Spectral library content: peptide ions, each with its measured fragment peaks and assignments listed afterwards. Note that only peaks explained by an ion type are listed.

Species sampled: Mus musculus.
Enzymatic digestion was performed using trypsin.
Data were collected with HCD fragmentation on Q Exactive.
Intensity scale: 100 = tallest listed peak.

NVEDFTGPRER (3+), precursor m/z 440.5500
BEGIN PEAKS
mz 102.06 abund 6 = imm. E;
mz 112.09 abund 3 = imm. R-NH3;
mz 120.08 abund 12 = imm. F;
mz 175.12 abund 18 = y1;
mz 186.12 abund 59 = a2;
mz 197.09 abund 5 = b2-NH3;
mz 214.12 abund 7 = b2;
mz 221.13 abund 7 = internal FT-CO;
mz 227.07 abund 3 = internal ED-H2O;
mz 245.08 abund 4 = internal ED;
mz 249.12 abund 4 = internal FT;
mz 307.67 abund 12 = y5++;
mz 358.20 abund 12 = y6++;
mz 392.15 abund 3 = internal EDF;
mz 422.72 abund 1 = y7-H2O++;
mz 431.73 abund 48 = y7++;
mz 489.24 abund 41 = y8++;
mz 540.29 abund 3 = y4-NH3;
mz 544.76 abund 34 = y9-H2O++;
mz 553.77 abund 100 = y9++;
mz 597.31 abund 7 = y5-NH3;
mz 603.30 abund 10 = y10++;
mz 698.36 abund 6 = y6-NH3
END PEAKS
P(correct): 99%